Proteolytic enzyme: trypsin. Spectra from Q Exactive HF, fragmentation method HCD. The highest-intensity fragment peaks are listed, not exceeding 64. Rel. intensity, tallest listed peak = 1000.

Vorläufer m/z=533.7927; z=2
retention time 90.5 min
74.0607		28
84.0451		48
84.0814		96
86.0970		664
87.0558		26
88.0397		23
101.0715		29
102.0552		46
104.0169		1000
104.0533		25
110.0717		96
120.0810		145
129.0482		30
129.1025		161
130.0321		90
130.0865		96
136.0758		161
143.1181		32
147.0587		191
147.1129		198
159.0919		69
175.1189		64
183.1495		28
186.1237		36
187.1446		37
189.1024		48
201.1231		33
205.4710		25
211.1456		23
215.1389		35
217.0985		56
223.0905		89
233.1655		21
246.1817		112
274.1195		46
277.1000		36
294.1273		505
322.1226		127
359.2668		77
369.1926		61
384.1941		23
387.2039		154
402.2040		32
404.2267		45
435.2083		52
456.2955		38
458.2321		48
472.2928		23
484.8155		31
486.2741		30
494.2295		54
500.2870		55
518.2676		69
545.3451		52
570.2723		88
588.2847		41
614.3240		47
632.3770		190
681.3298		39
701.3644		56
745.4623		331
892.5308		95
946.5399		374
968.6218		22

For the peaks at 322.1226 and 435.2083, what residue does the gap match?
The residue matching the gap of 113.0857 is leucine or isoleucine (L/I), residue mass 113.0841.

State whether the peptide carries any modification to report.
Yes, the peptide carries propionamide on C1.

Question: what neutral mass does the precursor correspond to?
1065.571 Da, obtained as 2 × (m/z − 1.00728).

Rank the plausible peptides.
1. C(+71.04)FLSWLVK, secure, 99%

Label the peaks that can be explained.
86.0970: imm(L/I); 294.1273: a2+; 745.4623: y6+; 147.1129: y1+; 147.0587: a1+; 632.3770: y5+; 129.1025: y1-H2O+; 387.2039: int. LSW; 120.0810: imm(F); 322.1226: b2+; 246.1817: y2+; 84.0814: imm(K-NH3); 130.0865: y1-NH3+; 892.5308: y7+; 359.2668: y3+; 159.0919: imm(W); 369.1926: int. LSW-H2O; 500.2870: int. LSWL; 435.2083: b3+; 545.3451: y4+; 274.1195: int. SW; 201.1231: int. LS; 486.2741: int. SWLV

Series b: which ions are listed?
b2 and b3.